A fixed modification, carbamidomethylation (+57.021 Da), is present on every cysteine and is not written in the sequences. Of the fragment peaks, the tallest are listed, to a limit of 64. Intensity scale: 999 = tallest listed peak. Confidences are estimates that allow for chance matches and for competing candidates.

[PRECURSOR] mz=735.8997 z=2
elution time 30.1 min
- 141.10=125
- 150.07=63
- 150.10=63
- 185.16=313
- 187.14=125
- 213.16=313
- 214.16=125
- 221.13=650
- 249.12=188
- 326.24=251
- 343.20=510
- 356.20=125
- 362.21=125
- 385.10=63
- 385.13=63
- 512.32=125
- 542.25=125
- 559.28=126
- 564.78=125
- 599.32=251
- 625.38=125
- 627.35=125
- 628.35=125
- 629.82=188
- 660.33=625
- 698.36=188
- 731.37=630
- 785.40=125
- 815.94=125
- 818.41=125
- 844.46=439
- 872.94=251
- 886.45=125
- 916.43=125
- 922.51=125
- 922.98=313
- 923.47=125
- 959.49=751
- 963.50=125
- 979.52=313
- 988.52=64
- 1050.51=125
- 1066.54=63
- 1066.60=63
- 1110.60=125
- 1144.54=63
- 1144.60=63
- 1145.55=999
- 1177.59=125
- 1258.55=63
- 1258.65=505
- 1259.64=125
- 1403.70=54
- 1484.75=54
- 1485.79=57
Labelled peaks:
185.16 a2
326.24 b3
343.20 y3
512.32 b4
542.25 y5-NH3
559.28 y5
564.78 y10-NH3++
627.35 b5
629.82 y11++
660.33 y6
731.37 y7
844.46 y8
959.49 y9
1110.60 b10-H2O
1145.55 y10
1258.65 y11
Candidate: LVIWDLATSEPAR (0.99)
Monoisotopic mass: 1469.7878 Da
Intensity explained: 52%
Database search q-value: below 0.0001
Observed mass: 1469.785 Da
Order not fixed by the main ion series: L1-V2, S9-E10, P11-R13

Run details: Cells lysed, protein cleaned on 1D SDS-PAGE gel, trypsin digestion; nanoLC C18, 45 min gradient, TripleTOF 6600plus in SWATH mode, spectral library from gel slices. Sample conditions: organism: Schwanniomyces etchellsii; strain: CECT 11406; material: yeast cells. Digestion: trypsin. What were the spectra measured on? TripleTOF 6600+.